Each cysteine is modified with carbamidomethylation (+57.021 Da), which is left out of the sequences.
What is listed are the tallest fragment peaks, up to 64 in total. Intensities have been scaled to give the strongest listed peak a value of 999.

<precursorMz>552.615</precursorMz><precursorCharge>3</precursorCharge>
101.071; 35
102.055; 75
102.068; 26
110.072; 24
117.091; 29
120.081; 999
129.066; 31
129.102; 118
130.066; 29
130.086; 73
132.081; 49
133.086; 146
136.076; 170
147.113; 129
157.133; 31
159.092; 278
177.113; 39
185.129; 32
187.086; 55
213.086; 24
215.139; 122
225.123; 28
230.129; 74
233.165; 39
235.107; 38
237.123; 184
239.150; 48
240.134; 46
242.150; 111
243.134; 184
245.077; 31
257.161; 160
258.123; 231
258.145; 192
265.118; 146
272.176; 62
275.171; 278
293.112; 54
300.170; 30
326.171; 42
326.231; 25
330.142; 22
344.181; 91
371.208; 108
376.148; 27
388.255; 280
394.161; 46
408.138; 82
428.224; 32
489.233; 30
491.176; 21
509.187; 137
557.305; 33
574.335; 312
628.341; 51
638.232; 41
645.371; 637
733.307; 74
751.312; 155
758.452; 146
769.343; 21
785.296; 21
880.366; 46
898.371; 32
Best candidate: IETYEDFLAWIQK [confident]
PTMs: none
Formula: C79H114N16O23
Intensity explained: 88%
Bond coverage: 9 of 12
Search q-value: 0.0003
Residues whose order the peaks leave open: I1-E2, Y4-D6
Matched peaks: 101.07 (imm Q), 102.06 (imm E), 120.08 (imm F), 129.10 (y1-H2O), 130.09 (y1-NH3), 136.08 (imm Y), 147.11 (y1), 157.13 (int(LA-CO)), 159.09 (imm W), 185.13 (int(LA)), 215.14 (a2), 225.12 (b2-H2O), 230.13 (int(AW-CO)), 237.12 (int(TY-CO)), 242.15 (int(IQ)), 243.13 (b2), 245.08 (int(ED)), 257.16 (y2-H2O), 258.12 (int(AW)), 258.15 (y2-NH3), 265.12 (int(TY)), 272.18 (int(WI-CO)), 275.17 (y2), 293.11 (int(YE)), 300.17 (int(WI)), 326.17 (b3-H2O), 344.18 (b3), 371.21 (int(LAW)), 376.15 (int(ETY-H2O)), 388.26 (y3), 394.16 (int(ETY)), 408.14 (int(YED)), 489.23 (b4-H2O), 509.19 (int(TYED)), 557.31 (y4-NH3), 574.34 (y4), 628.34 (y5-NH3), 645.37 (y5), 733.31 (b6-H2O), 751.31 (b6), 758.45 (y6), 880.37 (b7-H2O)

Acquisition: Sampled organism(s): Danio rerio. Recorded for this sample: material: larval heads. The enzyme used for digestion was trypsin. Instrument for these spectra: Q Exactive. Peaks come from MaxQuant's processed lists, in which most multiply charged fragments are given as 1+.